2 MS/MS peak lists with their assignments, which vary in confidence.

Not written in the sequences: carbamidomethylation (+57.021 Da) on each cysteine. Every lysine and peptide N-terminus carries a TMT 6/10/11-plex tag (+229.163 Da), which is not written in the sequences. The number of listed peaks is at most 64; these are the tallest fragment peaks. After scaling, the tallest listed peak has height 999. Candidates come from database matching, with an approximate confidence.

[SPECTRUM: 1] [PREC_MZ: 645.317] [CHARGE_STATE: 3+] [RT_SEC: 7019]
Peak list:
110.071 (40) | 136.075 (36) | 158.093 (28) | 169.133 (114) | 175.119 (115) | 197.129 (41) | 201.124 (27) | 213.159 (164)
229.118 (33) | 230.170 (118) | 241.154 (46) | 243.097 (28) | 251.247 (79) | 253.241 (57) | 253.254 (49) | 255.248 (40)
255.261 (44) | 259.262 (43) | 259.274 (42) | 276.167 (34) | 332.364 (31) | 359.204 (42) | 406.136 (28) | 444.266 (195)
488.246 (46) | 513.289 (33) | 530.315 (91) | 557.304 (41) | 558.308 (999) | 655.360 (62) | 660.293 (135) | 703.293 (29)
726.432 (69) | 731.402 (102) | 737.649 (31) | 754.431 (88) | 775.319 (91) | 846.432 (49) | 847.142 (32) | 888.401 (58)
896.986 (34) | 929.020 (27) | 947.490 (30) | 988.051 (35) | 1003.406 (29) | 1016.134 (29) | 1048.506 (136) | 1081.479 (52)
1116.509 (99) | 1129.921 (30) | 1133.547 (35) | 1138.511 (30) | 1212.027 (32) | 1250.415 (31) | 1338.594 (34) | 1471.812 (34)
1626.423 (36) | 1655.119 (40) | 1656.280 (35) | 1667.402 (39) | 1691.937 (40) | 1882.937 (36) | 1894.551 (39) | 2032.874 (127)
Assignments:
175.119,y1
276.167,y2
444.266,b2
558.308,b3
655.360,b4
754.431,b5
158.093,y1-NH3
359.204,y3-CH4SO
488.246,y4-CH4SO
660.293,y6-CH4SO
775.319,y7-CH4SO
888.401,y8-CH4SO
1116.509,y10-CH4SO
530.315,a3
726.432,a5
230.170,cleaved tag
Hits: {"VDNPVVELDGDEM(ox)TR": "probable"}
Modified residues: oxidation on M13; Molecular formula: C77[13C]4H133N20[15N]O31S; Calculated monoisotopic mass: 1932.9302 Da; Explained intensity: 50%; Backbone bonds with an ion: 6 of 14; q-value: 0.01

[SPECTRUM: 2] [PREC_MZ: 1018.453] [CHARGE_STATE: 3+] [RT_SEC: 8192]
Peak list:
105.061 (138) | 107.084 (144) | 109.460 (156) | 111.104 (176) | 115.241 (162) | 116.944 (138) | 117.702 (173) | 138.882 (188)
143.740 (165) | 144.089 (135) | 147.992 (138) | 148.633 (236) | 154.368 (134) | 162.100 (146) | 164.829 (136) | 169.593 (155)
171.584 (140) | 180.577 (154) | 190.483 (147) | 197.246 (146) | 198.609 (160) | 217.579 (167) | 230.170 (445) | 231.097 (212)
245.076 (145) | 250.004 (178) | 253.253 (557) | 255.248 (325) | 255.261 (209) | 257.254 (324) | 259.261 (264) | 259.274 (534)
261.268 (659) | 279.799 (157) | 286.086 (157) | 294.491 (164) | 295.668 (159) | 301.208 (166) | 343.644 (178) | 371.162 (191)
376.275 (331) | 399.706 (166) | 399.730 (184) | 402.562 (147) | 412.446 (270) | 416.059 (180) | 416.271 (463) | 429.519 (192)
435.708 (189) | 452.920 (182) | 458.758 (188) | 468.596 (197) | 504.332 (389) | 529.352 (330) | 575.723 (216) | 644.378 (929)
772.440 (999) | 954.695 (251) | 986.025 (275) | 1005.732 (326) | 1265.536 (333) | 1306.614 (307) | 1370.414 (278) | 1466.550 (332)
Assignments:
376.275,y1
504.332,y2
416.271,b2
529.352,b3
644.378,b4
772.440,b5
230.170,cleaved tag
Hits: {"SVLDQLADDDDDEEEEEEEDQK": "likely"}

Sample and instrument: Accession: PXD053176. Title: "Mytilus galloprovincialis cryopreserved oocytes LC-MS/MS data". The sample was taken from Mytilus galloprovincialis. Protein extraction, acetone precipitation, TCEP reduction, iodoacetamide alkylation, trypsin digestion, TMT10plex labelling, multiplexing and pre-fractionation into 8 fractions; LC-ESI-MS/MS on an LTQ Orbitrap Elite. For digestion, trypsin was used. The spectra were recorded on LTQ Orbitrap Elite.